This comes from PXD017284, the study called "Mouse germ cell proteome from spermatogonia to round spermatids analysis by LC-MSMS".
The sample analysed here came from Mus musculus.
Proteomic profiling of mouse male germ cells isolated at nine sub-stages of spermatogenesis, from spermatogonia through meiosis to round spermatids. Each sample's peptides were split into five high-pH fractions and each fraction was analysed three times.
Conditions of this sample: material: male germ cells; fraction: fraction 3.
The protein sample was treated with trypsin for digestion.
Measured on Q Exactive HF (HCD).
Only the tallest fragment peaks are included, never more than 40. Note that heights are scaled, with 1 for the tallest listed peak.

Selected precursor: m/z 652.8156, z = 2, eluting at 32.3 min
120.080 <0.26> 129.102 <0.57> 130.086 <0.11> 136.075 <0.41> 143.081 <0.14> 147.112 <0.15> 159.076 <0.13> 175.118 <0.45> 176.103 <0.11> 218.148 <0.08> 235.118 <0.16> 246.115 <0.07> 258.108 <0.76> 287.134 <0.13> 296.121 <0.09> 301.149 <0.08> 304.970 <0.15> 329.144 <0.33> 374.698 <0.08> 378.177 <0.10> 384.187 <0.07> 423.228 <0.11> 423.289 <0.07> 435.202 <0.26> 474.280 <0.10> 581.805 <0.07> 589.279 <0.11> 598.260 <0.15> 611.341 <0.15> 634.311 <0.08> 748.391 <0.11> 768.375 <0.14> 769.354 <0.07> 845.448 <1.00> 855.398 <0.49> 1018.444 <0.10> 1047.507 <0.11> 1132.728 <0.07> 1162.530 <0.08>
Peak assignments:
143.081  b2
175.118  y1
235.118  PH internal
258.108  b3
301.149  a4
329.144  b4
374.698  y5++
423.228  y6++
474.280  y3
611.341  y4
748.391  y5
845.448  y6
Assignment: AADAMPHHWIR (prob. 0.99)
Molecular formula: C58H85N19O14S
Calculated monoisotopic mass: 1303.6244 Da
Explained intensity: 45%
Bonds covered: 8 of 10
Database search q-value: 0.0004
Neutral mass: 1303.617 Da
Stretches of unproven order: W9-I10
Probably co-isolated: TGQYSGIYGC(cam)AK, 2+, precursor 652.80. Ions: y1 147.112, b2 159.076, y2 218.148, b3 287.134, y3 378.177, y4 435.202, y5 598.260, y8 855.398